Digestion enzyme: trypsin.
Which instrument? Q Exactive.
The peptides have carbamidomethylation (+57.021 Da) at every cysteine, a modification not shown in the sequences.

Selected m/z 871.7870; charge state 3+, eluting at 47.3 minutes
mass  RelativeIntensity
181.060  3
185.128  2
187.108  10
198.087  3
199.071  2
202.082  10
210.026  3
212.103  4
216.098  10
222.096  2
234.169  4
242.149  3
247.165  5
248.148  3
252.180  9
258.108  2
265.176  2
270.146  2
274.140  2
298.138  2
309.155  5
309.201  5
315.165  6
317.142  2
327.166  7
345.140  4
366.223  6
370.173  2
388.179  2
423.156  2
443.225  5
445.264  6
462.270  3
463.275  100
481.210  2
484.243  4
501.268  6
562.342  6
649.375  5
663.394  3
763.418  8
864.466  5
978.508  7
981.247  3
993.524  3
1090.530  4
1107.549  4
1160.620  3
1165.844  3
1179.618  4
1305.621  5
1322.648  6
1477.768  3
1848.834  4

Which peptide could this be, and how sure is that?
SVSNLQK(+8)PTQSISQENTNSVPGGPK(+8) (near certain)

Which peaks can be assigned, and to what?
[(463.28, "y5"), (202.08, "SN internal"), (216.10, "QS internal"), (187.11, "b2"), (252.18, "y2"), (763.42, "y8"), (327.17, "PTQ internal"), (978.51, "y10"), (1322.65, "y13"), (366.22, "y4"), (562.34, "y6"), (501.27, "b5"), (315.17, "SNL internal"), (649.38, "y7"), (1305.62, "y13-NH3"), (864.47, "y9"), (309.16, "PGGP internal"), (309.20, "y3"), (443.23, "SNLQ internal"), (1107.55, "y11"), (212.10, "PGG internal"), (484.24, "b5-NH3"), (234.17, "y2-H2O"), (345.14, "SQE internal"), (1090.53, "y11-NH3"), (1160.62, "b11-H2O"), (198.09, "QS-H2O internal"), (242.15, "LQ internal"), (388.18, "b4"), (370.17, "b4-H2O"), (258.11, "QE internal"), (265.18, "QK(+8) internal"), (274.14, "b3")]

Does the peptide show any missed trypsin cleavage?
None were missed.

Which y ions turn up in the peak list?
y2, y3, y4, y5, y6, y7, y8, y9, y10, y11 and y13.

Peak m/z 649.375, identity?
Peak m/z 649.375 -> y7: the last 7 residues (SVPGGPK), charge 1+.

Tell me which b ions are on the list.
b2, b3, b4 and b5.